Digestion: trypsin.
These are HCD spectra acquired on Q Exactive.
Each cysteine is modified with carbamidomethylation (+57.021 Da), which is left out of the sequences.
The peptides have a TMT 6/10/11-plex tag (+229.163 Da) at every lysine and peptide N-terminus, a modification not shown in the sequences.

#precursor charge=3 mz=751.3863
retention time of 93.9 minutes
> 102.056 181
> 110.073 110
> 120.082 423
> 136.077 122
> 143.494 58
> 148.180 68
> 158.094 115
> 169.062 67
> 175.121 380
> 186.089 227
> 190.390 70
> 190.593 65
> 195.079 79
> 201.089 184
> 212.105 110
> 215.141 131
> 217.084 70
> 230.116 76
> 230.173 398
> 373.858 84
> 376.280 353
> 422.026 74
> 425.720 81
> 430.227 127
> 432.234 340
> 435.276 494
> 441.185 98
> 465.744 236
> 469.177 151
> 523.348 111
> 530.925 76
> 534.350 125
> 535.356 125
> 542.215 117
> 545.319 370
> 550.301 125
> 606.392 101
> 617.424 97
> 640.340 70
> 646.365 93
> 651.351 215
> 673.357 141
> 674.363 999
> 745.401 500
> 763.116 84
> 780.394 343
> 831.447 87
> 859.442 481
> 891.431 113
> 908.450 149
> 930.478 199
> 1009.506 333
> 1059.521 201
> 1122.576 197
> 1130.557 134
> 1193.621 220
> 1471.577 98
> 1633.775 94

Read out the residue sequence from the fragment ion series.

The 3+ precursor ion, m/z 751.3863, has neutral mass 2251.137 Da.

y ions, from the C-terminus, starting at water plus a proton (19.018):
y1 175.121: +156.103 = R
y3 435.276: +260.155 = a mass that would fit F + L/I
y4 550.301: +115.025 = D
y5 651.351: +101.050 = T
y6 780.394: +129.043 = E
y7 908.450: +128.056 = Q
y8 1009.506: +101.056 = T
y9 1122.576: +113.070 = L/I
y10 1193.621: +71.045 = A
Interval from the last y ion to the full peptide (MH+): 1058.52 = an unresolved gap

Reading the b ions from the N-terminus, with a proton (1.007) as the start:
b2 432.234: +431.227 = a mass that would fit A + M, or D + S, after taking off the terminal +229.16
b3 545.319: +113.085 = L/I
b4 674.363: +129.044 = E
b5 745.401: +71.038 = A
b6 859.442: +114.041 = N
b7 930.478: +71.036 = A
b8 1059.521: +129.043 = E
b9 1130.557: +71.036 = A

So far the sequence reads <gap 431.227>LEANAEALTQETD<gap 260.155>R, with masses in place of the unread parts. L is written for L/I.

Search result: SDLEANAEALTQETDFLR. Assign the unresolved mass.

The gap of 431.227 is [TMT6plex]-SD, calculated 431.222.
The gap of 260.155 is FL, calculated 260.152.
Total: 2251.117 Da calculated, 2251.137 Da from the precursor.

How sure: 99%
Explained peaks: y1 175.121 | y3 435.276 | y4 550.301 | y5 651.351 | y6 780.394 | y7 908.450 | y8 1009.506 | y9 1122.576 | y10 1193.621 | b2 432.234 | b3 545.319 | b4 674.363 | b5 745.401 | b6 859.442 | b7 930.478 | b8 1059.521 | b9 1130.557 | y1-NH3 158.094 | y7-NH3 891.431 | a4 646.365 | a6 831.447 | internal-AN 186.089 | internal-EA 201.089 | internal-TQ-H2O 212.105 | internal-LT 215.141 | internal-TD 217.084 | internal-TQ 230.116 | E immonium 102.056 | F immonium 120.082 | whole tag 230.173